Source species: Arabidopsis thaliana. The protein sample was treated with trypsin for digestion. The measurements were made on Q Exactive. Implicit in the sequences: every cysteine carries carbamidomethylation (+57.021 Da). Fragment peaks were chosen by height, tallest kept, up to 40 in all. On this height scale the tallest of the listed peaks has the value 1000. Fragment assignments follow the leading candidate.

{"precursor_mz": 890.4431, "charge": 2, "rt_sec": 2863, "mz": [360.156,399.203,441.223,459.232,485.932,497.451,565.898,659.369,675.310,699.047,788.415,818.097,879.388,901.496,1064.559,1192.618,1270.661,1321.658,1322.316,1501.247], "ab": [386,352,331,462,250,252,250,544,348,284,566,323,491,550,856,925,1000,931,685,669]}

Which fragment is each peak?
399.203 y3, 659.369 y5, 788.415 y6, 901.496 y7, 1064.559 y8, 1192.618 y9, 1321.658 y10, 360.156 b3, 459.232 b4, 879.388 b7, 441.223 b4-H2O

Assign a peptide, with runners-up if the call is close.
(pyro)-QFTVEQYIEFLSHR
Confidence in the match: firm

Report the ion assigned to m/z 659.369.
At m/z 659.369: y5, corresponding to the last 5 residues (FLSHR), charge 1+.